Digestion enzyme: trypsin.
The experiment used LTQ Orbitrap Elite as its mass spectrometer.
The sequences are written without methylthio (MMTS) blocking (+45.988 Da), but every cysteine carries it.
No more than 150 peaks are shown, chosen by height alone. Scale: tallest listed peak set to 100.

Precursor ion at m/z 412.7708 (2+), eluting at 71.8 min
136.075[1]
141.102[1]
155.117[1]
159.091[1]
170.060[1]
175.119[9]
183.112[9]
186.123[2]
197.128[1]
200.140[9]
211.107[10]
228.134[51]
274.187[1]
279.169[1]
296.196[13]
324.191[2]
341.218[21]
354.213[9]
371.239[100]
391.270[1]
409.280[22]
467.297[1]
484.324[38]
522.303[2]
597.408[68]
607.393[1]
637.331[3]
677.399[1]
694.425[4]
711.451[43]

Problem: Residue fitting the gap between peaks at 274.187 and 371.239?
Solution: It works out to 97.052, which fits proline (P) (residue mass 97.053).

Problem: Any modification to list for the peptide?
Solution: Modifications to report: none.

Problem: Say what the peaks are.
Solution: y1 = 175.119 | int PV = 197.128 | a2 = 200.140 | b2-NH3 = 211.107 | b2 = 228.134 | y2 = 274.187 | b3-NH3 = 324.191 | b3 = 341.218 | y3-NH3 = 354.213 | y3 = 371.239 | y4-NH3 = 467.297 | y4 = 484.324 | y5 = 597.408 | y6-NH3 = 694.425 | y6 = 711.451

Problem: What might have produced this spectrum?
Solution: LNLIPVR, probability 99%

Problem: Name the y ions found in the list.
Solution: y1, y2, y3, y4, y5 and y6.

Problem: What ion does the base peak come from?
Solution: You are looking at y3 at m/z 371.239, which corresponds to the last 3 residues (PVR), charge 1+.

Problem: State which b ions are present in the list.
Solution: b2 and b3.

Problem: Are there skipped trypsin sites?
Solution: None.